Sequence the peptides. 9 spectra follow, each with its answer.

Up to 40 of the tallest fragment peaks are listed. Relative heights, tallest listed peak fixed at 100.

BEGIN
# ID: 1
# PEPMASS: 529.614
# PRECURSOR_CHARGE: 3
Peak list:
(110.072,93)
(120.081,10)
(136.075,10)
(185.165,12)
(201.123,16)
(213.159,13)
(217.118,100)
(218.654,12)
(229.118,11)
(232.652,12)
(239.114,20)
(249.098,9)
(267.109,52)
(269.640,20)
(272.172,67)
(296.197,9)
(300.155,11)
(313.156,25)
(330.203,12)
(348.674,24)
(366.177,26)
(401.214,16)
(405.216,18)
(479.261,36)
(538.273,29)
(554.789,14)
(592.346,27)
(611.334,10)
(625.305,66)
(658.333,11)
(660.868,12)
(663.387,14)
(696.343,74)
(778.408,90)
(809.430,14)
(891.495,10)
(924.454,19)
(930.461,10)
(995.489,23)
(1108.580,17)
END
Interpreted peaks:
mz,ion
272.17,y2
401.21,y3
538.27,y4
269.64,y4^2
625.31,y5
313.16,y5^2
696.34,y6
348.67,y6^2
809.43,y7
405.22,y7^2
924.45,y8
995.49,y9
1108.58,y10
554.79,y10^2
611.33,y11^2
660.87,y12^2
267.11,b2
366.18,b3
479.26,b4
592.35,b5
663.39,b6
778.41,b7
891.50,b8
658.33,b12^2
249.10,b2-H2O
239.11,a2
185.17,internal VI-CO
201.12,internal EV-CO
213.16,internal VI
229.12,internal EV
300.16,internal LAD
110.07,H immonium
Possible peptides:
- HEVILADIASHEPR [99%]
Explained intensity: 84%; Backbone bonds with an ion: 11 of 13

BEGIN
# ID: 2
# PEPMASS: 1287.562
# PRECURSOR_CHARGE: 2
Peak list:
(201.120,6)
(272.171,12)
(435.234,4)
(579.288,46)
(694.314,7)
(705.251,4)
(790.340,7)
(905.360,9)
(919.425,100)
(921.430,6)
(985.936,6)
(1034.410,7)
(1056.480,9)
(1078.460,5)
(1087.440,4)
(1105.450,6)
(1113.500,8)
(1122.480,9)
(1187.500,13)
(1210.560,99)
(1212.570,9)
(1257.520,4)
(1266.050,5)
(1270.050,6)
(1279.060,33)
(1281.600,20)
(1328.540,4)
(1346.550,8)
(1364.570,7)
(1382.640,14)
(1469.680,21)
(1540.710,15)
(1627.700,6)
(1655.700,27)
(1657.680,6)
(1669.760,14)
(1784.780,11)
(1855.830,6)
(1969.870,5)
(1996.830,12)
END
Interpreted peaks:
mz,ion
272.17,y2
435.23,y3
579.29,y5
694.31,y6
919.43,y8
1056.48,y9
1113.50,y10
1210.56,y11
1281.60,y12
1382.64,y13
1469.68,y14
1540.71,y15
1669.76,y16
1784.78,y17
1855.83,y18
1969.87,y19
1078.46,y21^2
1187.50,y23^2
201.12,b2
790.34,b8
905.36,b9
1034.41,b10
1105.45,b11
1364.57,b14
1655.70,b17
1087.44,b11-H2O
1346.55,b14-H2O
1627.70,a17
1279.06,prec-NH3^2
Possible peptides:
- TVMSGENADEASTAPGHPQDGSYPR [99%]
Explained intensity: 88%; Backbone bonds with an ion: 18 of 24

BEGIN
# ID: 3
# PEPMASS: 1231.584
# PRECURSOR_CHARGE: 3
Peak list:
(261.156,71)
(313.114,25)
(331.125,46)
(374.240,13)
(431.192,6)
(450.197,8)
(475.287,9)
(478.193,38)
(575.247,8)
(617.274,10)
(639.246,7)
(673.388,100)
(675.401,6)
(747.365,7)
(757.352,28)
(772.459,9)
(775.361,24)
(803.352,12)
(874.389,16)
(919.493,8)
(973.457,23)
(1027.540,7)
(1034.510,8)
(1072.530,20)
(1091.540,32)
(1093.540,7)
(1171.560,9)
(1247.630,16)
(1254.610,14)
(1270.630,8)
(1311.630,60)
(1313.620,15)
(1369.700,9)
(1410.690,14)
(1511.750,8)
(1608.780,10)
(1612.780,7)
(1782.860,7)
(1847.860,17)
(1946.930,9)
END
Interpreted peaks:
mz,ion
261.16,y3
374.24,y4
475.29,y5
673.39,y7
772.46,y8
919.49,y9
1034.51,y10
1091.54,y11
1254.61,y12
1311.63,y13
1410.69,y14
1511.75,y15
1612.78,y16
973.46,y19^2
331.13,b3
478.19,b4
575.25,b5
775.36,b7
1027.54,y11-CH4SO
1247.63,y13-CH4SO
747.37,y15-H2O^2
1782.86,y18-CH4SO
313.11,b3-H2O
757.35,b7-H2O
450.20,a4
431.19,internal PDAF
617.27,internal PDAFW
803.35,internal PDAFWW
Possible peptides:
- DSQFPSIPDAFWWAVVSM(ox)TTVGYGDM(ox)VPTTIGGK [95%]
Explained intensity: 82%; Backbone bonds with an ion: 18 of 33

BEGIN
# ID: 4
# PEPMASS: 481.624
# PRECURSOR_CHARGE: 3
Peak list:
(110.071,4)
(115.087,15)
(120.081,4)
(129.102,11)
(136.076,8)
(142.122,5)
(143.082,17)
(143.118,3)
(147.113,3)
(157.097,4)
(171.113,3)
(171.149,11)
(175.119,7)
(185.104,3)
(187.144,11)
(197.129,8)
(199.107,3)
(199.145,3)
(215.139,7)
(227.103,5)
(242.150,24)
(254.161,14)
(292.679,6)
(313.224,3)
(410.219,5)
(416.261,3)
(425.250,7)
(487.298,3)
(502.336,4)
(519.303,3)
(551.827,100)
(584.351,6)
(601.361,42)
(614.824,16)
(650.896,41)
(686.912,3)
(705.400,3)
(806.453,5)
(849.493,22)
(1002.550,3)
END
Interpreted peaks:
mz,ion
175.12,y1
416.26,y4
487.30,y5
584.35,y6
292.68,y6^2
849.49,y9
425.25,y9^2
551.83,y11^2
601.36,y12^2
650.90,y13^2
143.08,b2
242.15,b3
115.09,a2
143.12,internal AV-CO
171.11,internal AV
171.15,internal VV-CO
197.13,internal VP
199.15,internal VV
254.16,internal PR
519.30,internal PRPPA
Possible peptides:
- AAVVPRPPAPAGALR [99%]
Explained intensity: 75%; Backbone bonds with an ion: 8 of 14

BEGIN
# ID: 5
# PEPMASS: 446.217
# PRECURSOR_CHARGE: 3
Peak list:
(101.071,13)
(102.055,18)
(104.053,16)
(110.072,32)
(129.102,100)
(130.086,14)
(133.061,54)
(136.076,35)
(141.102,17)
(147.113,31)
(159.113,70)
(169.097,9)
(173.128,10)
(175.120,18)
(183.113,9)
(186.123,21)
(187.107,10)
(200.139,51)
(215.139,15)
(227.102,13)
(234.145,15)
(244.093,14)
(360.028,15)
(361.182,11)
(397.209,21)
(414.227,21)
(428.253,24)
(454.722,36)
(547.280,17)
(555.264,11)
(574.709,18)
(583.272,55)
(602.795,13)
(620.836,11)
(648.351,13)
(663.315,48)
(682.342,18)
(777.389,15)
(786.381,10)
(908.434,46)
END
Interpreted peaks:
mz,ion
147.11,y1
234.15,y2
397.21,y3
583.27,y5
682.34,y6
908.43,y8
454.72,y8^2
547.28,y10^2
244.09,b2
129.10,y1-H2O
130.09,y1-NH3
602.80,y11-NH3^2
101.07,Q immonium
102.06,E immonium
136.08,Y immonium
Possible peptides:
- DQGKPEVGEYSK [99%]
Explained intensity: 45%; Backbone bonds with an ion: 7 of 11

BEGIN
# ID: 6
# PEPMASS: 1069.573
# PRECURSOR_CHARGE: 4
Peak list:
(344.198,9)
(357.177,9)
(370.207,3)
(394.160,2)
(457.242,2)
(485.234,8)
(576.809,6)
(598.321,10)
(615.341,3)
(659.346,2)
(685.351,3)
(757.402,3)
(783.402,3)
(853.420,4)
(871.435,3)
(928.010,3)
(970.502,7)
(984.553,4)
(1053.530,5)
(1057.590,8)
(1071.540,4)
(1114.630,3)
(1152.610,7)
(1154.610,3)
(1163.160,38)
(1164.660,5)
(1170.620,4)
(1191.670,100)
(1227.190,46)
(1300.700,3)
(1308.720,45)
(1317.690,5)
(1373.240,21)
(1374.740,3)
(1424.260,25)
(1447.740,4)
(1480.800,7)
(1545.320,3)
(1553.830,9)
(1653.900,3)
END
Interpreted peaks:
mz,ion
1057.59,y16^2
357.18,b4
485.23,b5
598.32,b6
685.35,b7
871.44,b8
970.50,b9
1071.54,b10
1170.62,b11
1317.69,b12
1300.70,y10-NH3
1447.74,y11-NH3
853.42,b8-H2O
1053.53,b10-H2O
1152.61,b11-H2O
457.24,a5
Possible peptides:
- DLGAQISWVTVFLTEYAGPLFIYLLFYFRVPFIYGR [90%]
Explained intensity: 20%; Backbone bonds with an ion: 10 of 35

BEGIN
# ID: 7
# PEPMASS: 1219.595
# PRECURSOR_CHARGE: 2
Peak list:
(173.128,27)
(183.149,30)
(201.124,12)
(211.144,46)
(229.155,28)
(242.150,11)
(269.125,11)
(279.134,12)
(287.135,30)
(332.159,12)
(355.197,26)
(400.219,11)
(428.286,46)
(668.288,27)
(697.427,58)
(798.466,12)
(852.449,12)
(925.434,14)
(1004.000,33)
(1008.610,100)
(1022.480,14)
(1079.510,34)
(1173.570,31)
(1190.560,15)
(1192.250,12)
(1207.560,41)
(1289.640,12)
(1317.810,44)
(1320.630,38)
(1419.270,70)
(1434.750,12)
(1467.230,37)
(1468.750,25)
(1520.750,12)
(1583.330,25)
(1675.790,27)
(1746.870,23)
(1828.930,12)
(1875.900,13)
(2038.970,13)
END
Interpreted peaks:
mz,ion
1079.51,y9
1207.56,y10
1320.63,y11
1746.87,y15
1875.90,y16
2038.97,y17
287.14,b3
400.22,b4
269.13,b3-H2O
Possible peptides:
- GTQLYEANQLLQFENNAEDLK [90%]
Explained intensity: 20%; Backbone bonds with an ion: 7 of 20

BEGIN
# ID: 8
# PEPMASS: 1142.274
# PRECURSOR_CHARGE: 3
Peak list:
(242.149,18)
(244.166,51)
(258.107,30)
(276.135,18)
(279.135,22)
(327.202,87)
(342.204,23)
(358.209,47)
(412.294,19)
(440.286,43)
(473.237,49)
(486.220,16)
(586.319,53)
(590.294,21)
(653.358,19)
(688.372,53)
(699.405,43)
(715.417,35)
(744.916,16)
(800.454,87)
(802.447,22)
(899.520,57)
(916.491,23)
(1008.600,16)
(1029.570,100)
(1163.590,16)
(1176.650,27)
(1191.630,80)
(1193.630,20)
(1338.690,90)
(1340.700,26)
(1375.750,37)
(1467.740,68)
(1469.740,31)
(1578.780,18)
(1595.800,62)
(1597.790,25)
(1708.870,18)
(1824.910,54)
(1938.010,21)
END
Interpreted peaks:
mz,ion
244.17,y2
358.21,y3
473.24,y4
586.32,y5
699.41,y6
800.45,y7
899.52,y8
1191.63,y10
1338.69,y11
1467.74,y12
1595.80,y13
1708.87,y14
327.20,b3
440.29,b4
715.42,b6
802.45,b7
916.49,b8
1029.57,b9
1176.65,b10
1375.75,b12
1578.78,y13-NH3
412.29,a4
242.15,internal IQ
258.11,internal QE
276.14,internal FQ
342.20,internal LID
486.22,internal DIQE
Possible peptides:
- VINIFQSNLFQALIDIQEFYEVTLLDNPK [99%]
Explained intensity: 78%; Backbone bonds with an ion: 20 of 28

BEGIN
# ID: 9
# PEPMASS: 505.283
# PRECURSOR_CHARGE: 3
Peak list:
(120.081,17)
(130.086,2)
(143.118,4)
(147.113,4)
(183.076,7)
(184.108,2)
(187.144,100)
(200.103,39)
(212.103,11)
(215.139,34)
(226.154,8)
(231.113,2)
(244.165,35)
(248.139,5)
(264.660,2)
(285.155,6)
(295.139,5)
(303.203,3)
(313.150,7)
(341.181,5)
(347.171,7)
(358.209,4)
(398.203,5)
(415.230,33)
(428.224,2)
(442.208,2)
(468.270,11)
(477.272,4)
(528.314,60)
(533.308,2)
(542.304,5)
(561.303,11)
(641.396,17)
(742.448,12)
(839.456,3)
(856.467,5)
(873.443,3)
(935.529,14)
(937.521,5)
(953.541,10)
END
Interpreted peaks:
mz,ion
147.11,y1
244.17,y2
358.21,y3
415.23,y4
528.31,y5
264.66,y5^2
641.40,y6
742.45,y7
953.54,y9
477.27,y9^2
215.14,b2
561.30,b5
873.44,b8
130.09,y1-NH3
226.15,y2-H2O
341.18,y3-NH3
398.20,y4-NH3
839.46,y8-NH3
935.53,y9-H2O
468.27,y9-H2O^2
187.14,a2
533.31,a5
184.11,internal PN-CO
200.10,internal AQ
212.10,internal PN
285.16,internal LGN
295.14,internal PNT-H2O
313.15,internal PNT
347.17,internal AQF
120.08,F immonium
Possible peptides:
- TLAQFPNTLLGNPK [99%]
Explained intensity: 92%; Backbone bonds with an ion: 9 of 13

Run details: Species: Mus musculus. Proteolytic enzyme: trypsin. MS used: Q Exactive.